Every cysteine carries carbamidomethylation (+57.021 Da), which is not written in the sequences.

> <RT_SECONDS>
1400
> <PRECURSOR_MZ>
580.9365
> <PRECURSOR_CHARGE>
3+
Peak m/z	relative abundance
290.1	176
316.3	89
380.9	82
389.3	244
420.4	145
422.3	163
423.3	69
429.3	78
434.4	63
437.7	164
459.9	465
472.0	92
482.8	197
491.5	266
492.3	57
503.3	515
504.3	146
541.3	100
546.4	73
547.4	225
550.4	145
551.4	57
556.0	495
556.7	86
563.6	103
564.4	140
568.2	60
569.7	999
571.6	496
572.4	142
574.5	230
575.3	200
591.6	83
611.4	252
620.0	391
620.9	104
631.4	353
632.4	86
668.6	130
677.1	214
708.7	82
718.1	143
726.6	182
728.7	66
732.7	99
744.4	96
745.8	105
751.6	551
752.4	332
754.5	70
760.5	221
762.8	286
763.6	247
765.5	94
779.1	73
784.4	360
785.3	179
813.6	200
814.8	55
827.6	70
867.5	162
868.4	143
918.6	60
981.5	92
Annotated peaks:
- 290.1: y2 +DR
- 389.3: y3 +V
- 503.3: y4 +N
- 631.4: y5 +Q
- 316.3: y5^2
- 760.5: y6 +E
- 380.9: y6^2
- 437.7: y7^2 +N
- 728.7: y12^2
- 423.3: b3 +WVH
- 754.5: b6 +SED
- 867.5: b7 +L
- 434.4: b7^2
- 981.5: b8 +N
- 491.5: b8^2
- 556.0: b9^2 +E
- 620.0: b10^2 +Q
- 677.1: b11^2 +N
- 726.6: b12^2 +V
- 504.3: y4+i
- 632.4: y5+i
Putative peptide: WVHSEDLNEQNVDR, high
PTMs: none
Chemical formula: C73H109N23O27
Error: +0.8 ppm
Backbone bonds with an ion: 9 of 13
Observed mass: 1739.788 Da
Order taken from the database: W1-V2, S4-D6, D13-R14

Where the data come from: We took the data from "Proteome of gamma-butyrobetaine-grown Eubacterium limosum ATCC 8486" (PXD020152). Organism: Eubacterium limosum. Digestion: trypsin. Instrument of acquisition: Orbitrap Fusion. Fragment m/z values are accurate only to about 0.5.